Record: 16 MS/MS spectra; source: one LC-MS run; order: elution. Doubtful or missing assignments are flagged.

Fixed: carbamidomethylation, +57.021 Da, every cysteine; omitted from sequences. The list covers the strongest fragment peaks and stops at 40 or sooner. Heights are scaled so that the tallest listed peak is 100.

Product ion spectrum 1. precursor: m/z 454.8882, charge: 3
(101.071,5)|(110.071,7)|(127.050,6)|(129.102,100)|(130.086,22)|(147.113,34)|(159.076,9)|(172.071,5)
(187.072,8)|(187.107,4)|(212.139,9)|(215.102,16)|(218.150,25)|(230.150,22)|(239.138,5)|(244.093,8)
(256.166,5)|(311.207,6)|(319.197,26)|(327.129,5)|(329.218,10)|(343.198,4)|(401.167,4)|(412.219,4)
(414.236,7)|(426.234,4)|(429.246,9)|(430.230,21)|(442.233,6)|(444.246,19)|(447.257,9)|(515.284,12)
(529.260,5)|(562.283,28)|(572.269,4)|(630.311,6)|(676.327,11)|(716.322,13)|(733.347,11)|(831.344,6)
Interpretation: TKVDADGNDQTAK
P(correct): 75%
Close rivals: other (confidence 25%)
Observed mass: 1361.643 Da
Assigned peaks:
Q immonium 101.07
y1-H2O 129.10
y1-NH3 130.09
y1 147.11
int(DA-CO) 159.08
int(GN) 172.07
int(DA) 187.07
int(VD-CO) 187.11
b2-H2O 212.14
int(VD) 215.10
y2 218.15
b2 230.15
int(DQ) 244.09
b3-H2O 311.21
y3 319.20
b3 329.22
int(KVD) 343.20
int(VDAD) 401.17
int(KVDA) 414.24
b4-H2O 426.23
y4-H2O 429.25
y4-NH3 430.23
b4 444.25
y4 447.26
b5 515.28
y5 562.28
b6 630.31
y6 676.33
y7-NH3 716.32
y7 733.35
y8-NH3 831.34

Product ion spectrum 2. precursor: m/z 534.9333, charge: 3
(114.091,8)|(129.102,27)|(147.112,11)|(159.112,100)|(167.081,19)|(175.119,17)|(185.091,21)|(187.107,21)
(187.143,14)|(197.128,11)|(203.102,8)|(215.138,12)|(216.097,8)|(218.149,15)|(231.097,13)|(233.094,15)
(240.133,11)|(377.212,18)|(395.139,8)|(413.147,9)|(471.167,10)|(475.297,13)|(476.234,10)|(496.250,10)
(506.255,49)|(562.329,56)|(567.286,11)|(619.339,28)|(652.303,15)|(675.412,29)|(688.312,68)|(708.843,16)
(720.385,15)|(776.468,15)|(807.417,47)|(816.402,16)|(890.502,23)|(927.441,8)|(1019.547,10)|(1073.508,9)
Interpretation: unknown
Observed mass: 1601.778 Da

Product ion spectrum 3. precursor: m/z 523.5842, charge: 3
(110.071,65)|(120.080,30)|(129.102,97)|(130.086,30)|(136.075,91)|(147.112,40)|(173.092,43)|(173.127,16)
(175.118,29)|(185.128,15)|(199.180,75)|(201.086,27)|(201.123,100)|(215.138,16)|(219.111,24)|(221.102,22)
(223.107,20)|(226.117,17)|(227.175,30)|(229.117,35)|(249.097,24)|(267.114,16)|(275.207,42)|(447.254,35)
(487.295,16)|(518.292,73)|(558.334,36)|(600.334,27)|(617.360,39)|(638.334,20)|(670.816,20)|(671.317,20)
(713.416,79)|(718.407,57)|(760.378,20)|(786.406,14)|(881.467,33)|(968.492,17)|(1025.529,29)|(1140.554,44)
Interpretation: VESEHSFTAANTFK with an M+1 precursor
P(correct): 45%
Close rivals: other (confidence 55%)
Observed mass: 1567.731 Da (M+1 peak)
Assigned peaks:
H immonium 110.07
F immonium 120.08
y1-H2O 129.10
y1-NH3 130.09
y1 147.11
a2 201.12
b2 229.12
y8-H2O 881.47
y9-H2O 968.49

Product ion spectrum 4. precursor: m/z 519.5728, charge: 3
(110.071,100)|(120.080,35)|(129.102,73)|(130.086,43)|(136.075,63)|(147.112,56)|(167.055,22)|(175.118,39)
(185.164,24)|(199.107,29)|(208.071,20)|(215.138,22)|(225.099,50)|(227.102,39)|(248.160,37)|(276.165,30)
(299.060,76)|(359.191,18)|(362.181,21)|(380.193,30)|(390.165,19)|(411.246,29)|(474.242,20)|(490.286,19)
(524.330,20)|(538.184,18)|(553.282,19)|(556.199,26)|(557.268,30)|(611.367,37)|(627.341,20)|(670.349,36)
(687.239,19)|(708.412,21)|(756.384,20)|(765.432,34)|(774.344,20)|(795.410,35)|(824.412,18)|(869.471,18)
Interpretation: SHDDTMLEHIETK with an M+1 precursor
P(correct): 99%
Modified residues: none
Molecular formula: C64H102N18O25S
Monoisotopic mass: 1554.6984 Da
Cleavages seen: 8 of 12
Observed mass: 1555.697 Da (M+1 peak)
Order taken from the database: S1-H2, D3-T5, I10-E11
Assigned peaks:
H immonium 110.07
y1-H2O 129.10
y1-NH3 130.09
y1 147.11
b2 225.10
y2 248.16
y3-H2O 359.19
int(LEH-H2O) 362.18
int(LEH) 380.19
y4 490.29
b5-H2O 538.18
b5 556.20
y5 627.34
b6 687.24
y6 756.38
y7 869.47

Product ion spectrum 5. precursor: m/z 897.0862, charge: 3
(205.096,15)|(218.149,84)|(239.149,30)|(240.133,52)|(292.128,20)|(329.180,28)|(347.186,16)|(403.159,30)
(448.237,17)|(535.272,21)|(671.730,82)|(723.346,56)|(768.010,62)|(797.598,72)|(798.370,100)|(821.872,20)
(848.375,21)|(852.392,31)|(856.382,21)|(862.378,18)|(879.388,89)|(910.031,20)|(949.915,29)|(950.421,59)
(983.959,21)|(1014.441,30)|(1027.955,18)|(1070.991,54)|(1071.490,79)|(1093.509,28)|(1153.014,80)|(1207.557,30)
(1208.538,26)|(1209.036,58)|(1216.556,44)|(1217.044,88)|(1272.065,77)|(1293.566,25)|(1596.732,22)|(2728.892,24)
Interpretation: KQQYLESTDEREESIESTSTEAK with an M+1 precursor
P(correct): 70%
Close rivals: KQQ[+0.9840]YLESTDEREESIESTSTEAK (confidence 10%); other (confidence 20%)
Observed mass: 2688.237 Da (M+1 peak)
Assigned peaks for the first candidate:
y2 218.15
b2-H2O 239.15
b2-NH3 240.13
int(QY) 292.13
y3-H2O 329.18
y3 347.19
y4 448.24
y5 535.27
y7 723.35
y14 2+ 798.37
y8 852.39
b14 2+ 862.38
y17 2+ 949.92
y17 2+ iso1 950.42
y18 2+ 1014.44
y19 2+ 1070.99
y19 2+ iso1 1071.49
b9 1093.51
y21-H2O 2+ 1207.56
y21 2+ 1216.56
y22-NH3 2+ 1272.07
y12-NH3 1293.57

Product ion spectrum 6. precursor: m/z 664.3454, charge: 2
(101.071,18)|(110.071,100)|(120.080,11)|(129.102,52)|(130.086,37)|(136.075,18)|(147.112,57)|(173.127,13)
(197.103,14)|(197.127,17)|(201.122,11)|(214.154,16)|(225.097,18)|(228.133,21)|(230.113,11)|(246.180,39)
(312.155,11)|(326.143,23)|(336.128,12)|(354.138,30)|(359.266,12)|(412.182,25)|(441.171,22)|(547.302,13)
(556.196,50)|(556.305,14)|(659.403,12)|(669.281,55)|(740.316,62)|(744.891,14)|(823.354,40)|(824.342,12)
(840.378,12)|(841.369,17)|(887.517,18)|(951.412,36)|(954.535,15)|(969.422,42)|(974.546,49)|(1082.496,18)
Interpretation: no confident match
Observed mass: 1326.676 Da

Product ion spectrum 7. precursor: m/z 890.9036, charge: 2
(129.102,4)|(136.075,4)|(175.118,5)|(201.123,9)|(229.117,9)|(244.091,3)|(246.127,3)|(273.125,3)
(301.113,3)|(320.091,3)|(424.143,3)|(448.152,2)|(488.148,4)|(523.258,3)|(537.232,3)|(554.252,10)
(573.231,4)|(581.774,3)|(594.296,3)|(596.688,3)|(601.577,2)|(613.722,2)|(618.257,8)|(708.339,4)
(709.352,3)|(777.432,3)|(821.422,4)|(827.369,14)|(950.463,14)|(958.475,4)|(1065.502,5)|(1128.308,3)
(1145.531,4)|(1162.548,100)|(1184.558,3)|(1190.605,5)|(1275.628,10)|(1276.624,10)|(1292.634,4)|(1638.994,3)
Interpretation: GM[+15.9949]DGQIPDELNANYAR with an M+1 precursor
P(correct): 99%
Modified residues: oxidation on M2
Molecular formula: C73H114N22O28S
Monoisotopic mass: 1778.7894 Da
Cleavages seen: 10 of 15
Observed mass: 1779.793 Da (M+1 peak)
Order taken from the database: G1-D3, G4-Q5, N13-A15
Assigned peaks:
Y immonium 136.08
y1 175.12
int(DGQ) 301.11
b3 320.09
b5-NH3 488.15
y4 523.26
b6-CH4SO 554.25
y10 2+ 581.77
y5 594.30
b6 618.26
y6 708.34
y7 821.42
y8 950.46
y9 1065.50
y10 1162.55
y11 1275.63
y11 iso1 1276.62

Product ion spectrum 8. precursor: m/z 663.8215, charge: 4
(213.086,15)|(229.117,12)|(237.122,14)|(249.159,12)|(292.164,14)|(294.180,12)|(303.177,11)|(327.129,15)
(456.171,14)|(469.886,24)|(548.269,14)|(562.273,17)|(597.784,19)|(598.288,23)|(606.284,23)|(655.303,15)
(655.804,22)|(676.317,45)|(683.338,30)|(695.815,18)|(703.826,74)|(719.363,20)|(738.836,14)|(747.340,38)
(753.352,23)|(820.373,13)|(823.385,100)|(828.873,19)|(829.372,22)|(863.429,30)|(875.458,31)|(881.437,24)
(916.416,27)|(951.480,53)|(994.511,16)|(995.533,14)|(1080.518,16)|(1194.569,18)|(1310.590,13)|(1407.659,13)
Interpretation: YKVEYPTLYSPDNEKFNCVQR with an M+2 precursor
P(correct): 99%
Modified residues: only the fixed ones
Molecular formula: C119H176N30O37S
Monoisotopic mass: 2649.2533 Da
Cleavages seen: 14 of 20
Observed mass: 2651.257 Da (M+2 peak)
Order taken from the database: Y1-K2, V3-Y5, P6-T7, C18-V19, Q20-R21
Assigned peaks:
int(PD) 213.09
int(VE) 229.12
b2 292.16
y2 303.18
int(PDN) 327.13
int(PDNE) 456.17
y4 562.27
y9 2+ 597.78
y9 2+ iso1 598.29
y10 2+ 655.30
y10 2+ iso1 655.80
y5 676.32
b5 683.34
y11 2+ 703.83
y12 2+ 747.34
y6 823.39
y13 2+ 828.87
y13 2+ iso1 829.37
b7-H2O 863.43
b7 881.44
y7 951.48
y8 1080.52
y9 1194.57

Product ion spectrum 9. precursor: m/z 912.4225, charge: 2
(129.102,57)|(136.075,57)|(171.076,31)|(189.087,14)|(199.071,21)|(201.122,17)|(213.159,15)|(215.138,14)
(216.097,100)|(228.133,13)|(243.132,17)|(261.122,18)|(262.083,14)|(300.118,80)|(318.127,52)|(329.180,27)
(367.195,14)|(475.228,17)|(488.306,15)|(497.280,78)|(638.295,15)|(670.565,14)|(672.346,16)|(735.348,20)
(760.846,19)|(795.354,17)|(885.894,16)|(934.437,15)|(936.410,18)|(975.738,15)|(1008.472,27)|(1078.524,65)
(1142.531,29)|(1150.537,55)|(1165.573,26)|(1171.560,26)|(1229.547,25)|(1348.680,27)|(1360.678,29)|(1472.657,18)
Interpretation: TSELYSPYFAQQNM[+15.9949]K with an M+1 precursor
P(correct): 85%
Close rivals: other (confidence 15%)
Modified residues: oxidation on M14
Molecular formula: C81H119N19O27S
Monoisotopic mass: 1821.8244 Da
Cleavages seen: 5 of 14
Observed mass: 1822.830 Da (M+1 peak)
Order taken from the database: T1-S2, L4-Y5, P7-F9, A10-K15
Assigned peaks:
y1-H2O 129.10
Y immonium 136.08
b2-H2O 171.08
b2 189.09
b3-H2O 300.12
b3 318.13
int(FAQQ) 475.23
y6 735.35
y9 1142.53
y10 1229.55

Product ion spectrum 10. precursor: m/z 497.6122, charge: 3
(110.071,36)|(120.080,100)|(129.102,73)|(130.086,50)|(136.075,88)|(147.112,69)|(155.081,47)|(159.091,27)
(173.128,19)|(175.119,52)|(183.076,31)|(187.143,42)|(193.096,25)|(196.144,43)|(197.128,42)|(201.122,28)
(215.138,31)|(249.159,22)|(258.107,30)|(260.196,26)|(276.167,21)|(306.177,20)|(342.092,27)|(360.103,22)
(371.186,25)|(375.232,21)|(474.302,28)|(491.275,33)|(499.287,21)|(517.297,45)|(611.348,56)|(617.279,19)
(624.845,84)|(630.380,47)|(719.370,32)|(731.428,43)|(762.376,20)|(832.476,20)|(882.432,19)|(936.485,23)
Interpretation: QLGVRPFSMVLSR with an M+1 precursor
P(correct): 40%
Close rivals: Q[+0.9840]LGVRPFSMVLSR (confidence 25%); other (confidence 35%)
Observed mass: 1489.815 Da (M+1 peak)
Assigned peaks for the first candidate:
F immonium 120.08
y1 175.12
y3 375.23
y4 474.30
prec-H2O 3+ 491.28
y11 2+ 624.85
y8 936.49

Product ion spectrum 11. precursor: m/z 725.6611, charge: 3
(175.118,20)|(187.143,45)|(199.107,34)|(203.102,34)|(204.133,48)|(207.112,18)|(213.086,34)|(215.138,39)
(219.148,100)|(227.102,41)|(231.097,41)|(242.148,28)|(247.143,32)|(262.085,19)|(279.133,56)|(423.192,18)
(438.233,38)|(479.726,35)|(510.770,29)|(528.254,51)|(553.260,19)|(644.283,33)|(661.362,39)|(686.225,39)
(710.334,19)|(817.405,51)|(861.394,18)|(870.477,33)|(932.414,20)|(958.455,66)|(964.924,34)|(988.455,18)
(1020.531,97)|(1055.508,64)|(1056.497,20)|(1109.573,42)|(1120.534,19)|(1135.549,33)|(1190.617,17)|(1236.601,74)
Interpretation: VFTEEDW[+31.9898]TDPEKLDAYGK
P(correct): 35%
Close rivals: other (confidence 65%)
Observed mass: 2173.961 Da
Assigned peaks:
y2 204.13
a2 219.15
b2 247.14
y4 438.23
y9 2+ 510.77
y5 553.26
y16 2+ 964.92
y9 1020.53
y10 1135.55
y11 1236.60

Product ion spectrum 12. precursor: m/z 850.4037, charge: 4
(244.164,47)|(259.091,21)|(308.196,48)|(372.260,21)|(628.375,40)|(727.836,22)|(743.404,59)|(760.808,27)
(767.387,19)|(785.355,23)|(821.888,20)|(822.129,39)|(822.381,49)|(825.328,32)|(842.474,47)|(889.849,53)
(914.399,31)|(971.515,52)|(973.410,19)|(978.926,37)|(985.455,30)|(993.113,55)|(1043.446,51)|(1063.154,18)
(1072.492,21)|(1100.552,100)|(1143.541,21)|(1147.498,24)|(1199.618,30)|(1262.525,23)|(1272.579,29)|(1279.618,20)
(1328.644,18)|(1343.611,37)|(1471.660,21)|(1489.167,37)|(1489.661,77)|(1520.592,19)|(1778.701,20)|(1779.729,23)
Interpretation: LPPLPGTETQRDFDDEEEEVEEVDQQKPK with an M+1 precursor
P(correct): 90%
Modified residues: none
Molecular formula: C145H225N37O57
Monoisotopic mass: 3396.5845 Da
Cleavages seen: 13 of 28
Observed mass: 3397.586 Da (M+1 peak)
Order taken from the database: L1-P2, P5-F13, D14-E18, P28-K29
Assigned peaks:
y2 244.16
int(EE) 259.09
b3 308.20
y3 372.26
y5 628.38
y6 743.40
y13-NH3 2+ 785.36
y7 842.47
y8 971.52
y16 2+ 973.41
y25 3+ 993.11
y27 3+ 1063.15
y9 1100.55
y10 1199.62
y11 1328.64
y25 2+ 1489.17
y25 2+ iso1 1489.66

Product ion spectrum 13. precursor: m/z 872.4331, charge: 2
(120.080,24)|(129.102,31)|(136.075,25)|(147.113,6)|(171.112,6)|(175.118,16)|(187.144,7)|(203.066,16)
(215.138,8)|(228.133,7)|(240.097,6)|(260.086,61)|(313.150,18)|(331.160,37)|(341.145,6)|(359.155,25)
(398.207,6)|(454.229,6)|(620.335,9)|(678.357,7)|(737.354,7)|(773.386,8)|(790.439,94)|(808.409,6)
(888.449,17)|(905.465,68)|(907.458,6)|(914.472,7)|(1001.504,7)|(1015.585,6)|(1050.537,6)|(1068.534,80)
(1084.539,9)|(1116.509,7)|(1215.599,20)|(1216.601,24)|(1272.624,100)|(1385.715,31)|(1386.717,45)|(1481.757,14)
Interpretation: SDGVLGFYN[+0.9840]GLSASVTR
P(correct): 99%
Modified residues: deamidation on N9
Molecular formula: C76H118N20O27
Monoisotopic mass: 1742.8475 Da
Cleavages seen: 10 of 16
Observed mass: 1742.852 Da
Order taken from the database: S1-D2, G10-L11, S12-T16
Assigned peaks:
F immonium 120.08
Y immonium 136.08
int(LG) 171.11
y1 175.12
b2 203.07
b3 260.09
a4 331.16
b4-H2O 341.15
b4 359.16
b5-H2O 454.23
y6 620.34
y8 790.44
y9-NH3 888.45
y9 905.47
y10 1068.53
y11 1215.60
y11 iso1 1216.60
y12 1272.62
y13 1385.72
y13 iso1 1386.72

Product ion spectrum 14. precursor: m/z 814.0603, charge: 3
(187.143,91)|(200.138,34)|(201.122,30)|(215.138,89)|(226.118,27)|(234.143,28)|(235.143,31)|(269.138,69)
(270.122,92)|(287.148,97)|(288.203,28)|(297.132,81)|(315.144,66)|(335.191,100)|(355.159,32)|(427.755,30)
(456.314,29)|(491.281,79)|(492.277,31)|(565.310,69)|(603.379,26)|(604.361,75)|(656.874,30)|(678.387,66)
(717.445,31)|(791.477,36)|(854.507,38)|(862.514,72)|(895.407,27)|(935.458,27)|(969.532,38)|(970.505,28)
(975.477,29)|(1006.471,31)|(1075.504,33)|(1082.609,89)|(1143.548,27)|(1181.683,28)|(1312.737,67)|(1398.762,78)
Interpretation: QWIGSM[+15.9949]ECSYVLDHLIGVTSK with an M+1 precursor
P(correct): 99%
Modified residues: oxidation on M6
Molecular formula: C107H167N27O34S2
Monoisotopic mass: 2438.1610 Da
Cleavages seen: 11 of 20
Observed mass: 2439.159 Da (M+1 peak)
Order taken from the database: Q1-W2, G4-Y10, G17-V18, S20-K21
Assigned peaks:
int(VT) 201.12
y2 234.14
a2 287.15
b2-H2O 297.13
b2 315.14
y3 335.19
y8 2+ 427.76
y5 491.28
y6 604.36
y7 717.45
y8 854.51
y9 969.53
y18 2+ 1006.47
y10 1082.61
y11 1181.68

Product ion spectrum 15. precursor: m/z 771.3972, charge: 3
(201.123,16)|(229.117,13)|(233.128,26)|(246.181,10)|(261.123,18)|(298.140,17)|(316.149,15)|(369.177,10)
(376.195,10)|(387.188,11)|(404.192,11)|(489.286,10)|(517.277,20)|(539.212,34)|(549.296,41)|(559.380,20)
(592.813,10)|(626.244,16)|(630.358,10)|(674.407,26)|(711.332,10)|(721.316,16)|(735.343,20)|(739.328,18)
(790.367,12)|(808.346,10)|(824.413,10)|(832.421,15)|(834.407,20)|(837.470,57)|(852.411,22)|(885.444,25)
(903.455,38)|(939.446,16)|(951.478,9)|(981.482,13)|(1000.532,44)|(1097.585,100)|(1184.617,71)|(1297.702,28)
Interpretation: VGIAFDDVLASLEFVNCQSVK with an M+1 precursor
P(correct): 60%
Close rivals: other (confidence 40%)
Observed mass: 2311.170 Da (M+1 peak)
Assigned peaks:
y2 246.18
y6 735.34
y7 834.41
y16-H2O 2+ 903.46
y8 981.48

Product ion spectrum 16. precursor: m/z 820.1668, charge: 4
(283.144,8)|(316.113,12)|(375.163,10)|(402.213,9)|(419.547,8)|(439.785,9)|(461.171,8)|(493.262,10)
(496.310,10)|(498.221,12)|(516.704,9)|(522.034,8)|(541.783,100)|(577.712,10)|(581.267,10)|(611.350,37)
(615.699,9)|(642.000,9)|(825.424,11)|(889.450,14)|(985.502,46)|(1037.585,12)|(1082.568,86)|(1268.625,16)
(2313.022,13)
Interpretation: AEDLSLPVSVIEYFQGFLGEPPGGYPEPLR with an M+1 precursor
P(correct): 60%
Close rivals: other (confidence 40%)
Observed mass: 3276.638 Da (M+1 peak)
Assigned peaks:
b3 316.11
int(PGGY) 375.16
y9 2+ 493.26
int(PVSVI) 496.31
b5-H2O 498.22
y10 2+ 541.78
y5 611.35
b8 825.42
y9 985.50
y10 1082.57
y12 1268.63

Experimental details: Species: Mytilus edulis. Sample conditions: material: digestive gland mitochondria; extract: phosphoprotein enrichment; treatment: normoxic control. The proteins underwent trypsin digestion. The spectra were recorded on Q Exactive.